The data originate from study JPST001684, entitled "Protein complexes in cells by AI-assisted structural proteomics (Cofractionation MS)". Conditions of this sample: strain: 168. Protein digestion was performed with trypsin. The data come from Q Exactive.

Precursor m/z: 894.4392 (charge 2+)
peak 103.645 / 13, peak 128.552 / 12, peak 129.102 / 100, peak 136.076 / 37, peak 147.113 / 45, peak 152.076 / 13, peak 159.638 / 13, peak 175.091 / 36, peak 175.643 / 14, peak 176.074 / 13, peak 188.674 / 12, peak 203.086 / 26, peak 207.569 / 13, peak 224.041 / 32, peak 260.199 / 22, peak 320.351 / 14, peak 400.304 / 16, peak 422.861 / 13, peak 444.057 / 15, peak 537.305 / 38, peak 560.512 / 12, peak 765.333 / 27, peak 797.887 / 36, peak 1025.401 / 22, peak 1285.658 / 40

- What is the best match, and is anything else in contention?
  MAGDKFDMEILNYIK
Posterior probability: 99%

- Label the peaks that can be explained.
  129.102 is y1-H2O; 136.076 is Imm-Y; 147.113 is y1; 175.091 is a2; 203.086 is b2; 260.199 is y2; 537.305 is y4; 765.333 is b7; 1025.401 is b9; 1285.658 is y10

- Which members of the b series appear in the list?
  b2, b7 and b9.

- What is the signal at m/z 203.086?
  m/z: 203.086 | Ion: b2 | Description: the first 2 residues (MA), charge 1+

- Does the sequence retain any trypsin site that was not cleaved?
  After K5; 1 in total.